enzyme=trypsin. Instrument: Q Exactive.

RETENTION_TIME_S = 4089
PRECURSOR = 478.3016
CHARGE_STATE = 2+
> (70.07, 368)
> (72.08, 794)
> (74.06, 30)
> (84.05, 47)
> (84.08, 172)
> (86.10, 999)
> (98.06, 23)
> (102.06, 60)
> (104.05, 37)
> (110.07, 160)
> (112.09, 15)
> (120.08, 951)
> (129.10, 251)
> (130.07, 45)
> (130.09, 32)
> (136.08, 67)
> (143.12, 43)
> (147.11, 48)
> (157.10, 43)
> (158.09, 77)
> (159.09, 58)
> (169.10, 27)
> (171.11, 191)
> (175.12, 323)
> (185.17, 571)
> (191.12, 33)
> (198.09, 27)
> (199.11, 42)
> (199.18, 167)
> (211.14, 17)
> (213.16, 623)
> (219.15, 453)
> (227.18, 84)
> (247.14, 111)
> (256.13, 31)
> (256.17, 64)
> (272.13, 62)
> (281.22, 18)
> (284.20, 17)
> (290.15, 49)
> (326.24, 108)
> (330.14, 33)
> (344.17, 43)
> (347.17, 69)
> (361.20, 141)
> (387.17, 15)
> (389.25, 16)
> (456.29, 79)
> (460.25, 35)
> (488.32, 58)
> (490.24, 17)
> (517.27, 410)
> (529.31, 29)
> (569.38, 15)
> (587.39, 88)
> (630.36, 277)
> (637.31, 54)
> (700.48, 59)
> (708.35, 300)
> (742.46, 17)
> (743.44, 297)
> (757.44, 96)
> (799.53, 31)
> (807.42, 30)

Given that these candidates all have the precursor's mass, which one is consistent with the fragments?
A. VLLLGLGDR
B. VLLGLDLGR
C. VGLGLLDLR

Selected: A, VLLLGLGDR. Matched b and y ions: 9 for A, 6 for B and 2 for C.

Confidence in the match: almost certain
Fragment assignments:
  86.10 imm. L/I
  72.08 imm. V
  213.16 b2+
  185.17 a2+
  517.27 y5+
  175.12 y1+
  743.44 y7+
  630.36 y6+
  171.11 LG internal
  199.18 LL-CO internal
  326.24 b3+
  227.18 LL internal
  158.09 y1-NH3+
  347.17 y3+
  272.13 y2-H2O+
  290.15 y2+
  143.12 LG-CO internal
  460.25 y4+
  330.14 y3-NH3+
  284.20 LLG internal
  112.09 imm. R-NH3
Probable second peptide in the scan: FVAFEWR, 2+, precursor 477.75. Ions: b2+ 247.14, y2+ 361.20, y3+ 490.24, y4+ 637.31, y5+ 708.35, y6+ 807.42